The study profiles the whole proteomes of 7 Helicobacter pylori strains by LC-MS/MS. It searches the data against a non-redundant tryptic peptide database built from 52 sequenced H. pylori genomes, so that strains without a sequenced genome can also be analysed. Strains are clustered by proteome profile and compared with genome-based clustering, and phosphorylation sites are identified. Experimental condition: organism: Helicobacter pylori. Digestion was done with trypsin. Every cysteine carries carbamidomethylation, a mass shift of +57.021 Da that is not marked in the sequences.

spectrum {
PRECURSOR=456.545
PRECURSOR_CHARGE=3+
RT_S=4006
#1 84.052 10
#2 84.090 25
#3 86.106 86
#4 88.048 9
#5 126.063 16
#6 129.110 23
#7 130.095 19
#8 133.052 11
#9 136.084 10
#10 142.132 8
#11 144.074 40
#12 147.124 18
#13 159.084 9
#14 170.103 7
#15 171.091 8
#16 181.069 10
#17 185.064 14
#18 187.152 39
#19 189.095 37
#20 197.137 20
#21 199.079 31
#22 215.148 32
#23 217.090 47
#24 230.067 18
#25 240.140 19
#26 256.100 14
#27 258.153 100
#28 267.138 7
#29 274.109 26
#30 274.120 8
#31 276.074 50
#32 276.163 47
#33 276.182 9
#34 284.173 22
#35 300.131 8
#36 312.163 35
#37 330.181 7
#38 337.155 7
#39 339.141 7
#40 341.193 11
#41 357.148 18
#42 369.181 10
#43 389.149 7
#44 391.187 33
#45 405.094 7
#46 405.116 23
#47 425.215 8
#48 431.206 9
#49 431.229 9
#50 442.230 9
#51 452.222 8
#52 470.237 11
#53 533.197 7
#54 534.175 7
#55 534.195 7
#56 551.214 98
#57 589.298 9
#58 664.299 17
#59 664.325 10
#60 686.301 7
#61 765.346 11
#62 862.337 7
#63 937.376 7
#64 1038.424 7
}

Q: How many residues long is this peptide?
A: Number of residues: 12.

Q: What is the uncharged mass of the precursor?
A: 1366.613 Da; that is (m/z − 1.00728) times 3.

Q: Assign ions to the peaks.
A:
y_3 391.187
y_4 551.214
y_5 664.299
y_6 765.346
y_8 937.376
y_9 1038.424
b_4 431.206
y_4-H2O 533.197
y_4-NH3 534.195
b_7-H2O 686.301

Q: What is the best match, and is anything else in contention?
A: DTLTGDTLCDEK, confident

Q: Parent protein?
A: Elongation factor G (fusA, P56002, Helicobacter pylori), residues 382 to 393.

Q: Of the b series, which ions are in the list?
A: b4.

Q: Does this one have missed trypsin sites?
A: None.

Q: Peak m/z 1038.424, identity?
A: The ion y_9 gives the peak at m/z 1038.424; it corresponds to the last 9 residues (TGDTLCDEK), charge 1+.